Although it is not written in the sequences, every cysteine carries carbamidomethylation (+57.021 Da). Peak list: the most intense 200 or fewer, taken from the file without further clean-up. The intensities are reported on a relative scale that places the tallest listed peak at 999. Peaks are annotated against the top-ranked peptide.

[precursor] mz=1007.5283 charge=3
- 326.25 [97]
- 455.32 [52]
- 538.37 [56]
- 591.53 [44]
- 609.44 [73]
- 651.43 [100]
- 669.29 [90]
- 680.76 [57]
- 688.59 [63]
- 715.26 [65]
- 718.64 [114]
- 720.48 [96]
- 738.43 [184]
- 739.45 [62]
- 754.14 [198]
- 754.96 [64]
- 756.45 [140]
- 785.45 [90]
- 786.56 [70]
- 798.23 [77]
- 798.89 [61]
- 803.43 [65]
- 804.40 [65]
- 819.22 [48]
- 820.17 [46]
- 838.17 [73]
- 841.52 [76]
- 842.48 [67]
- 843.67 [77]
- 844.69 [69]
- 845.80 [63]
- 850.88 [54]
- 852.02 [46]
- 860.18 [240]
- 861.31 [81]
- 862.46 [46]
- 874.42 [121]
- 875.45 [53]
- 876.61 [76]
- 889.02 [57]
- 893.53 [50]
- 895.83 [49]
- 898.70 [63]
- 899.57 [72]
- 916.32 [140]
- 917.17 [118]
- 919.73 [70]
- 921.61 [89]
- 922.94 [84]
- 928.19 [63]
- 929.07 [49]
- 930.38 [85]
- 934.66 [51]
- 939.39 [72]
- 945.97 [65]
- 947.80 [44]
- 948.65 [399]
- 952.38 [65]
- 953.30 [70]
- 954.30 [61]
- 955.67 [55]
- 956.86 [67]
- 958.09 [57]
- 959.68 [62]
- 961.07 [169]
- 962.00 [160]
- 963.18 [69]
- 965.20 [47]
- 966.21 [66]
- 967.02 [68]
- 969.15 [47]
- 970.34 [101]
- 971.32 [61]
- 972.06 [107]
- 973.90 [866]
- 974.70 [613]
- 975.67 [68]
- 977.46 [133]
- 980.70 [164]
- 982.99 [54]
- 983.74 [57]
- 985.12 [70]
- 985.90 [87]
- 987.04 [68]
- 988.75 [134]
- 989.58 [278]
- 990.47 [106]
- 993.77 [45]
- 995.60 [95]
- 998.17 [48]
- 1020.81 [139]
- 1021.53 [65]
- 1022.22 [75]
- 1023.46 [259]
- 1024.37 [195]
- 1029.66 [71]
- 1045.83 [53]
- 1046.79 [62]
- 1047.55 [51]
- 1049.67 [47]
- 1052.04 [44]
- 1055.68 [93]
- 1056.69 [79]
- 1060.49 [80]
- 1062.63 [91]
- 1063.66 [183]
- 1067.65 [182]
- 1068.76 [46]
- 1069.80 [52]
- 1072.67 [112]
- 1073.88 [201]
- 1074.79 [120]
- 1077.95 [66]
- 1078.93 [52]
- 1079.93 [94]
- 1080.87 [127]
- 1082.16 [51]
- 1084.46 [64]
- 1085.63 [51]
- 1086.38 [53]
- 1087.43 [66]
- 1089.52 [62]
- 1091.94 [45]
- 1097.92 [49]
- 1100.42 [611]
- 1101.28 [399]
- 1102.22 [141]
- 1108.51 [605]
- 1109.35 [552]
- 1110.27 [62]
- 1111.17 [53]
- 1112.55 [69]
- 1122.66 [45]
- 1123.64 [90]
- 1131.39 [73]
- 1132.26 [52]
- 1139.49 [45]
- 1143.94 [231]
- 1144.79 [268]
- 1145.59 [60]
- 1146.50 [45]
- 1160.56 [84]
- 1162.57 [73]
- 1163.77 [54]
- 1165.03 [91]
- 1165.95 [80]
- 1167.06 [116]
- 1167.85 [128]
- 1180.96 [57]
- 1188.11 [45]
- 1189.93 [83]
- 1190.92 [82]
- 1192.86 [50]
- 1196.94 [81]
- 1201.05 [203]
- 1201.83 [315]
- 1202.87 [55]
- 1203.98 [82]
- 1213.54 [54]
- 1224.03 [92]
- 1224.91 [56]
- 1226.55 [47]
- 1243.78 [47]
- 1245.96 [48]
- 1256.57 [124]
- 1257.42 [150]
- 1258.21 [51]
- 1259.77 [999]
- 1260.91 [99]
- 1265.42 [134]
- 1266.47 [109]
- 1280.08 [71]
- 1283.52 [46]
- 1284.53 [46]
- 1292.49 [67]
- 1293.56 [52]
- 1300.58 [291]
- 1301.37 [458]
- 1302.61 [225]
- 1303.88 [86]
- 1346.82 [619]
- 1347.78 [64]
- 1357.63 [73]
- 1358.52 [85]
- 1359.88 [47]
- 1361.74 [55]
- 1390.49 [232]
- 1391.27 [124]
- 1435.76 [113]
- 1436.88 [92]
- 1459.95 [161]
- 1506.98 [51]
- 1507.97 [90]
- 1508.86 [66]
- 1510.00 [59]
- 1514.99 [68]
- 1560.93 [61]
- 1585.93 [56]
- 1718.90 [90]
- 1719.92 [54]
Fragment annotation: 785.45 y6, 1062.63 y8, 1435.76 y11, 718.64 y11^2+, 754.14 y12^2+, 1718.90 y14, 860.18 y14^2+, 916.32 y15^2+, 1073.88 y18^2+, 1123.64 y19^2+, 1167.06 y20^2+, 1224.03 y21^2+, 1390.49 y24^2+, 874.42 b8, 973.90 b9, 1514.99 b14, 1585.93 b15, 1301.37 b23^2+, 875.45 b8 isotope, 1436.88 y11 isotope, 1719.92 y14 isotope
Plausible peptides: {"IKGYLLSVVSELPDAPLYYNLHDICK": "confident, 99%"}
Modifications: only the fixed ones | Theoretical neutral mass: 3019.5729 Da | Mass error: -3.2 ppm | Share of listed intensity explained: 16% | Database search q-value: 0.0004 | Protein match: tRNA (guanine(26)-N(2))-dimethyltransferase (CHLRE_10g422000v5, A0A2K3D992) | Protein positions: 372-397 | Taxon: Chlamydomonas reinhardtii

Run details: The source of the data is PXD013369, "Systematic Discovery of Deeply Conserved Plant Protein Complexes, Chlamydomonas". The material is from Chlamydomonas reinhardtii. Experimental condition: run type: fraction series; strain: UTEX 2337 (cell wall-less); material: whole cells; extract: nuclear extract (CelLytic PN kit); method: size exclusion fractionation (BioSep-SEC-s4000), Orbitrap Fusion; fraction: 27. Proteins were proteolysed with trypsin. MS2 resolution: low (0.5 m/z tolerance).